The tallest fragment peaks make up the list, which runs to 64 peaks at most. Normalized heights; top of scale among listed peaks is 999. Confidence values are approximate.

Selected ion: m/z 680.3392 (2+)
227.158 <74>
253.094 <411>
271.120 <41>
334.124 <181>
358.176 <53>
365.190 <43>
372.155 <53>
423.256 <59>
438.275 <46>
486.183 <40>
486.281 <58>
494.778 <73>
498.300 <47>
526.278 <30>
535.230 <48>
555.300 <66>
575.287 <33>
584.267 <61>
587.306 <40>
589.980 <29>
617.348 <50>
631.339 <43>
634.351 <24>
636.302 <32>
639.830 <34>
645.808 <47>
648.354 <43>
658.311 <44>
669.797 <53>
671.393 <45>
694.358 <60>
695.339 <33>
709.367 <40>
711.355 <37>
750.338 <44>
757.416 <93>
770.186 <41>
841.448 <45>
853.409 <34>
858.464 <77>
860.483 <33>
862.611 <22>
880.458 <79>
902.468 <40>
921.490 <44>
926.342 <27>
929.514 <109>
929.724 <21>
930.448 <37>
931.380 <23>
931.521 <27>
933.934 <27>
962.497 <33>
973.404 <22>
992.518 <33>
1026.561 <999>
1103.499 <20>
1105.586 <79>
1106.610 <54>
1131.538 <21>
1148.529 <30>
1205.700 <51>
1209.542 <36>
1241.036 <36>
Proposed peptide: WM[+15.9949]PAGGIEQNIK (confidence 90%)
Mods: oxidation on M2; Formula: C60H94N16O18S; Calculated monoisotopic mass: 1358.6653 Da; Mass error: -1.0 ppm; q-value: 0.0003; Neutral mass: 1358.664 Da
What each peak is: 334.124: b2, 372.155: int EQN, 555.300: y11-CH4SO++, 587.306: y11++, 631.339: y5, 841.448: y8-NH3, 858.464: y8, 929.514: y9, 1026.561: y10

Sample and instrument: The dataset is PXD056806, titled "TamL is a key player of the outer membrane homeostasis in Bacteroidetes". The sample was sourced from Flavobacterium johnsoniae. Conditions of this sample: medium: CYE medium. Protease used: trypsin. Measurements were performed with timsTOF Pro as the instrument.